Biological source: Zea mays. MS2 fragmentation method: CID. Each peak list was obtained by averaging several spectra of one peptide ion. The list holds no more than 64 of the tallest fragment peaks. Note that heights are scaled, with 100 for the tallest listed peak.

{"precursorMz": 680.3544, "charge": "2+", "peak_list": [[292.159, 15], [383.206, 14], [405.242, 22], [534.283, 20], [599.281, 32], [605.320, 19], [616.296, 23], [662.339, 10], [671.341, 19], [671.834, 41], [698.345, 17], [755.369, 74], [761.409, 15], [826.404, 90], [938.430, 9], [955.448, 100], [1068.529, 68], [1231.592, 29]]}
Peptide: KYIEAGVSEHAR (0.99)
Mods: none | Chemical formula: C59H94N18O19 | Calculated monoisotopic mass: 1358.6943 Da | Explained intensity: 100% | Bonds covered: 8 of 11 | Order not fixed by the main ion series: S8-E9, H10-R12
Peak assignments:
  383.206 y3
  599.281 y5
  698.345 y6
  755.369 y7
  826.404 y8
  955.448 y9
  1068.529 y10
  1231.592 y11
  616.296 y11²⁺
  292.159 b2
  405.242 b3
  534.283 b4
  605.320 b5
  662.339 b6
  761.409 b7
  938.430 y9-NH3
  671.341 precursor-H2O²⁺
  671.834 precursor-NH3²⁺